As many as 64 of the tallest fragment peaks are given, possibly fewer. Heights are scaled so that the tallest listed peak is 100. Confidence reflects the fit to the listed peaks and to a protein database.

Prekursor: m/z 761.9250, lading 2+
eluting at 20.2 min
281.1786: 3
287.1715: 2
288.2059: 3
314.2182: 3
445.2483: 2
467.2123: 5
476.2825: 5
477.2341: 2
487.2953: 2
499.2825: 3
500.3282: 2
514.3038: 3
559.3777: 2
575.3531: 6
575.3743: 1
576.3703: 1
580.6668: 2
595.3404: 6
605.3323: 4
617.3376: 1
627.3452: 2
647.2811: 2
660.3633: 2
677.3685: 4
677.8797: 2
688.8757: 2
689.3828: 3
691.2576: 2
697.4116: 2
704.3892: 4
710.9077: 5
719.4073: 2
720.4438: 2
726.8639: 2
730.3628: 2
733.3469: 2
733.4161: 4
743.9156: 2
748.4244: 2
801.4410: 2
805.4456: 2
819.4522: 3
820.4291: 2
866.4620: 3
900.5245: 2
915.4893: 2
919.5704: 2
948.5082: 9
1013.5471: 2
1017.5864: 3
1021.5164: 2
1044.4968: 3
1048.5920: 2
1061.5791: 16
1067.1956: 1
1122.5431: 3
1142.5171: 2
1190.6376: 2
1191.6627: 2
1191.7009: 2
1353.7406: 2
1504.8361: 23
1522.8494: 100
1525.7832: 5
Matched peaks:
ion	m/z
y5	476.2825
y6 +E	605.3323
y8 +TI	819.4522
y9 +E	948.5082
y10 +L	1061.5791
y11^2 +K	595.3404
y13^2 +IY	733.4161
b5	575.3531
b6 +E	704.3892
b7 +T	805.4456
b12^2	660.3633
b13^2 +G	688.8757
y3-18	314.2182
y8-18	801.4410
b4-17	445.2483
b8-18	900.5245
p	1522.8494
b13^2 iso1	689.3828
Proposed sequence: GIYKLETIEGSKGK, probability 99%
Error: -3.2 ppm
Matched intensity: 58%
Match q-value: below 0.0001
From protein: Pyruvate dehydrogenase E1 component (aceE, P0AFG9)
Protein positions: 713-726
Stretches of unproven order: I2-Y3, G10-K12

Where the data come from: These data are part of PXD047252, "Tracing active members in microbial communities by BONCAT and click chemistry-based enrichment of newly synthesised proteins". The study's record names Saccharomyces cerevisiae and Escherichia coli str. K-12 substr. W3110. Conditions of this sample: extract: newly synthesised protein eluate (amino acid-blocked streptavidin beads). Protease used: trypsin. Instrument for these spectra: Bruker Daltonics timsTOF series.